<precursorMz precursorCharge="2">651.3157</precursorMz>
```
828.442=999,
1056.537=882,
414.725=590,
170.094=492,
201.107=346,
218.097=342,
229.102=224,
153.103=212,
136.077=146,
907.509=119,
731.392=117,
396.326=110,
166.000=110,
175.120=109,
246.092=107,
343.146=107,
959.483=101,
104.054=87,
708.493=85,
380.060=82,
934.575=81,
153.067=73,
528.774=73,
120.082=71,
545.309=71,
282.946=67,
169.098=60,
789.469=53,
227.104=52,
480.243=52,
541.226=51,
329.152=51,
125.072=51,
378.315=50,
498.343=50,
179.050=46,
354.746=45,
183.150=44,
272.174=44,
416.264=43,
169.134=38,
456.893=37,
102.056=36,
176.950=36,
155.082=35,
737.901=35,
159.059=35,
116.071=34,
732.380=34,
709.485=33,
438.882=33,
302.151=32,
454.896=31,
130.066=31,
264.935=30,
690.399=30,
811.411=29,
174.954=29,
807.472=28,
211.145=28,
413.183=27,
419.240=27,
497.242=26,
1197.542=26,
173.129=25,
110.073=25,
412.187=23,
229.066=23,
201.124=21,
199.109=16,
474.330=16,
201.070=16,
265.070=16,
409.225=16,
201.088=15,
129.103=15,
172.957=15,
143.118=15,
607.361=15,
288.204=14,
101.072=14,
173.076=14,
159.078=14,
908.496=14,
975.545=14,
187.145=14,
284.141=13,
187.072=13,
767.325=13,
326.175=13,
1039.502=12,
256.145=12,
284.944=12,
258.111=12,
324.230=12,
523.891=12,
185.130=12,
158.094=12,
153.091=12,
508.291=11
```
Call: NMPMPWEQIR 0.99
Modifications: none | Matched intensity: 57% | Bond coverage: 8 of 9 | Protein: Pre-mRNA-processing-splicing factor 8 (PRPF8, Q6P2Q9) | Organism: Homo sapiens | Residues whose order the peaks leave open: N1-M2
Peaks accounted for:
101.072 imm Q
102.056 imm E
104.054 imm M
158.094 y1-NH3+
175.120 y1+
201.107 int MP-CO
218.097 a2+
229.066 b2-NH3+
229.102 int MP
246.092 b2+
256.145 int PW-CO
258.111 int EQ
284.141 int PW
288.204 y2+
343.146 b3+
413.183 int PWE
414.725 y6++
416.264 y3+
480.243 y7++
528.774 y8++
545.309 y4+
731.392 y5+
811.411 y6-NH3+
828.442 y6+
959.483 y7+
1039.502 y8-NH3+
1056.537 y8+

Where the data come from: The sample was obtained from Homo sapiens. Sample conditions: method: Q Exactive, LC-MS/MS. The fragments were produced by HCD.